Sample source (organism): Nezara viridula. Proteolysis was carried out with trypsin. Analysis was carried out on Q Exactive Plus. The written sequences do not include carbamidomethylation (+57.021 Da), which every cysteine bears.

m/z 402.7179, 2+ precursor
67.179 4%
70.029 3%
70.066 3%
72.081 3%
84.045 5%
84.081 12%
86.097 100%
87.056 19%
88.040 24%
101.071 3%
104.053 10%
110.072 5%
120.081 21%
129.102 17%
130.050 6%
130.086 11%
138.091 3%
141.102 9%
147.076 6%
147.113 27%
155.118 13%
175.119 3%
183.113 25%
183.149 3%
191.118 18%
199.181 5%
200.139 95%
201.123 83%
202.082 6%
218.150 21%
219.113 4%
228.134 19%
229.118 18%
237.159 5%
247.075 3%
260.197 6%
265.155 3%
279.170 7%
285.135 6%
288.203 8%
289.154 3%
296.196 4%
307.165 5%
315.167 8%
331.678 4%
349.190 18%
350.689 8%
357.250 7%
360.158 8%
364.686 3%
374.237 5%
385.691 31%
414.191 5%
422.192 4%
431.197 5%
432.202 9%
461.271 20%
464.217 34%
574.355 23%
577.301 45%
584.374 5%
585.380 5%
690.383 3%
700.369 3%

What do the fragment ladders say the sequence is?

Precursor m/z 402.7179 at 2+ works out to 803.421 Da neutral mass.

y series from the C-terminal end, starting value H2O + H+ (19.018):
y1 147.113: +128.095 = K
y2 218.150: +71.037 = A
y3 349.190: +131.040 = M
y4 464.217: +115.027 = D
y5 577.301: +113.084 = L/I
y6 690.383: +113.082 = L/I
The gap from the last y ion to the whole peptide (MH+) is 114.05, which corresponds to N

The peptide NLLDMAK is the match, with a theoretical mass of 803.421 Da. These steps cannot tell L from I.

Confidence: high, 99%
Fragment ions:
| m/z | ion |
|---|---|
| 84.08 | imm K-NH3 |
| 86.10 | imm L/I |
| 87.06 | a1 |
| 88.04 | imm D |
| 104.05 | imm M |
| 129.10 | y1-H2O |
| 130.09 | y1-NH3 |
| 147.11 | y1 |
| 200.14 | a2 |
| 201.12 | y2-NH3 |
| 218.15 | y2 |
| 228.13 | b2 |
| 229.12 | int(LD) |
| 247.08 | int(DM) |
| 289.15 | y5(2+) |
| 349.19 | y3 |
| 360.16 | int(LDM) |
| 431.20 | int(LDMA) |
| 464.22 | y4 |
| 577.30 | y5 |
| 690.38 | y6 |